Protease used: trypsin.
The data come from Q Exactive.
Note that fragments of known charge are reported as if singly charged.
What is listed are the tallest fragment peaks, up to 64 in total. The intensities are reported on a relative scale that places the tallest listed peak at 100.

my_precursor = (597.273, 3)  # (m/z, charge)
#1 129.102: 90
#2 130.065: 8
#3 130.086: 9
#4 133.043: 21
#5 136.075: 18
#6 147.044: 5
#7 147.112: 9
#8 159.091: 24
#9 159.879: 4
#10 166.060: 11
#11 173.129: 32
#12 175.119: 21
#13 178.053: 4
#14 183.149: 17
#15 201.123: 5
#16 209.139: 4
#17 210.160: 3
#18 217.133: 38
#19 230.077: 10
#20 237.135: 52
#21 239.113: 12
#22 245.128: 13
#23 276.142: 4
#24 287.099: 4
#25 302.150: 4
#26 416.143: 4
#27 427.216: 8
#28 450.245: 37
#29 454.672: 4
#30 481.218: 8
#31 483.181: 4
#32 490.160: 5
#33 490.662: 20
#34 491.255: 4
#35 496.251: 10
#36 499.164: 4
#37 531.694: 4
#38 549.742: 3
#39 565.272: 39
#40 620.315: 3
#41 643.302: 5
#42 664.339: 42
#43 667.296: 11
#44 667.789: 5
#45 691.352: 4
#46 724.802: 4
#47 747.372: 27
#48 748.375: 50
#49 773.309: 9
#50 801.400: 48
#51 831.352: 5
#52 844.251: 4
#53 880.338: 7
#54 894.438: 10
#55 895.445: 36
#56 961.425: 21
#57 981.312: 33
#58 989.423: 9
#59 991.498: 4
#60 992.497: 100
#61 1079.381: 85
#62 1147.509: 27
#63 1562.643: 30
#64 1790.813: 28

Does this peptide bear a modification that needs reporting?
Yes, it is modified: carbamidomethylation on C8.

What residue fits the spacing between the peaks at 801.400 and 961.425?
The difference is 160.025, which corresponds to cysteine (C) with carbamidomethylation, residue mass 160.031.

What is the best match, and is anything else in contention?
KVNDGEWC[+57.0215]HVDFQR, high

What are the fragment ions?
y1 (175.119); y3 (450.245); y4 (565.272); y5 (664.339); y6 (801.400); y7 (961.425); y7^2 (481.218); y8 (1147.509); y10^2 (667.296); y11^2 (724.802); y12 (1562.643); y13^2 (831.352); b6 (643.302); b8 (989.423); y12-NH3^2 (773.309); b2-H2O (210.160); b5-H2O (496.251); int NDG (287.099); int NDGE (416.143); imm. C(cam) (133.043); imm. W (159.091)

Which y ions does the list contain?
y1, y3, y4, y5, y6, y7, y8, y10, y11, y12 and y13.

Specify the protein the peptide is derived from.
Neurexin-2 (NRXN2, Q9P2S2), residues 582 to 595.